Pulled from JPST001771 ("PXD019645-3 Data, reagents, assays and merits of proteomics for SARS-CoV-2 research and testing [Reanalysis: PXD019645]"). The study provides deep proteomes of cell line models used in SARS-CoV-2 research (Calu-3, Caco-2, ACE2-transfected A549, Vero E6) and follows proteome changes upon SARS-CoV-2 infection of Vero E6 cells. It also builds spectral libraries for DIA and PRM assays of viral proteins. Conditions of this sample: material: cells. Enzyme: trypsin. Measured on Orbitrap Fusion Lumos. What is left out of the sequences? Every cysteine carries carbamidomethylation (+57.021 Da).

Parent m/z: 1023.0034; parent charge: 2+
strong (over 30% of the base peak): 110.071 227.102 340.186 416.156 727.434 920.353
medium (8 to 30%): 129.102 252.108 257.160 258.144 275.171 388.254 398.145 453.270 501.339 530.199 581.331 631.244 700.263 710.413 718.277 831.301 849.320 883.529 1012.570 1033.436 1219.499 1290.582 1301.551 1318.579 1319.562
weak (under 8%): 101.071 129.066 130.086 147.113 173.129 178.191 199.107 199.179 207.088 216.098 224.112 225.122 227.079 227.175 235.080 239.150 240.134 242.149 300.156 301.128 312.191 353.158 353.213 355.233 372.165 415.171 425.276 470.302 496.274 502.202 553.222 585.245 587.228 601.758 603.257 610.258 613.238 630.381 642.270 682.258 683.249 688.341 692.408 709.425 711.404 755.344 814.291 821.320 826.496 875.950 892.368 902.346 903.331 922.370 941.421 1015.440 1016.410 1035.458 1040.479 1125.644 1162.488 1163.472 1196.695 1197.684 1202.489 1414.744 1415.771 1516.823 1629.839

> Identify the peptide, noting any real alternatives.
DYHNTSMALEGVPELLQK 99%

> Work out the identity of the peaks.
101.071 imm Q; 110.071 imm H; 129.102 y1-18; 130.086 y1-17; 147.113 y1; 199.107 int(PE-28); 199.179 int(LL-28); 216.098 int(NT); 224.112 int(HN-28); 227.102 int(PE); 227.175 int(LL); 242.149 int(LQ); 252.108 int(HN); 257.160 y2-18; 258.144 y2-17; 275.171 y2; 300.156 int(LEG); 301.128 int(YH); 340.186 int(PEL); 353.158 int(HNT); 355.233 int(LLQ); 388.254 y3; 398.145 b3-18; 415.171 int(YHN); 416.156 b3; 453.270 int(PELL); 501.339 y4; 502.202 a4; 530.199 b4; 581.331 int(PELLQ); 610.258 b11^2; 613.238 b5-18; 630.381 y5; 631.244 b5; 700.263 b6-18; 709.425 y6-18; 710.413 y6-17; 718.277 b6; 727.434 y6; 821.320 a7; 826.496 y7; 831.301 b7-18; 849.320 b7; 883.529 y8; 902.346 b8-18; 903.331 b8-17; 920.353 b8; 941.421 b17-17^2; 1012.570 y9; 1015.440 b9-18; 1016.410 b9-17; 1033.436 b9; 1125.644 y10; 1162.488 b10; 1196.695 y11; 1202.489 b11-17; 1219.499 b11; 1290.582 a12; 1301.551 b12-17; 1318.579 b12; 1414.744 y13; 1629.839 y15